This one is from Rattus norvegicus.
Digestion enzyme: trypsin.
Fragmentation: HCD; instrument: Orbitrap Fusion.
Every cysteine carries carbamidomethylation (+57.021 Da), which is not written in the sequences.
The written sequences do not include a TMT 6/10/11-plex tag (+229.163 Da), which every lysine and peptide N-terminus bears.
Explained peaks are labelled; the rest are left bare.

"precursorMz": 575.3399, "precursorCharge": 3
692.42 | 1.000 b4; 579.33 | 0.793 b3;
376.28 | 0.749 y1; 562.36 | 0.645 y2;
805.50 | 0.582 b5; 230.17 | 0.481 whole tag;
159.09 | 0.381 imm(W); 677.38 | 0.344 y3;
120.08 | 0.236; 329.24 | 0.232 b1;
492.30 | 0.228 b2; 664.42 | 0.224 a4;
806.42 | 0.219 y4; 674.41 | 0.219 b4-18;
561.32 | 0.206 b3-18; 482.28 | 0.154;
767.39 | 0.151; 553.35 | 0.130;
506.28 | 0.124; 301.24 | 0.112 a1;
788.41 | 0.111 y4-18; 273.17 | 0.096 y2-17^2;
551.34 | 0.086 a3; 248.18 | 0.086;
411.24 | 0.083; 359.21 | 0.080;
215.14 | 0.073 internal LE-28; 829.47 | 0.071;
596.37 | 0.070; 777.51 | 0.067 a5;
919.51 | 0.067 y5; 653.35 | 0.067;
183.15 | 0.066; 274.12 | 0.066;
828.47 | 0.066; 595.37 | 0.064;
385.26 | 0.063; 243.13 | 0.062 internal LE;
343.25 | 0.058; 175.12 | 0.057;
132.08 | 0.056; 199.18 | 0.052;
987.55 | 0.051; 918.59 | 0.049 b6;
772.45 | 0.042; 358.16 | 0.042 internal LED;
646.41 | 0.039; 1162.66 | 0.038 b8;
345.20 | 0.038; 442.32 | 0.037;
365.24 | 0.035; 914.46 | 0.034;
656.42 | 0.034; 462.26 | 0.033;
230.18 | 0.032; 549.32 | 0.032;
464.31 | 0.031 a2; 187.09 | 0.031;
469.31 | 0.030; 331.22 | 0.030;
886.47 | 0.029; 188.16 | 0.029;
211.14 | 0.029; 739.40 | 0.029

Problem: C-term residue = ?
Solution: K = lysine.

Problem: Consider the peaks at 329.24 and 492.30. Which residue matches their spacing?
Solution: gap=163.06; residue=tyrosine (Y); residue mass=163.06

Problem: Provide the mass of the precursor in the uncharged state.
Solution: 1722.998 Da, which is the difference m/z − 1.00728 multiplied by 3.

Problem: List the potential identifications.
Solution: VYSLLLEDWK
Conf.: 99%
Alternative assignments: none close

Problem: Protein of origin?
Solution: Constitutive coactivator of peroxisome proliferator-activated receptor gamma (Fam120b, A0A0G2K8J8), residues 506 to 515; the same sequence is also encoded elsewhere (other genes: 1).

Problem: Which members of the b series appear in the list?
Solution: b1, b2, b3, b4, b5, b6 and b8.

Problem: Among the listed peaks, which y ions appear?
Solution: y1, y2, y3, y4 and y5.

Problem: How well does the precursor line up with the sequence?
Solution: From the calculated m/z, 575.3393, an error of +1.0 ppm follows.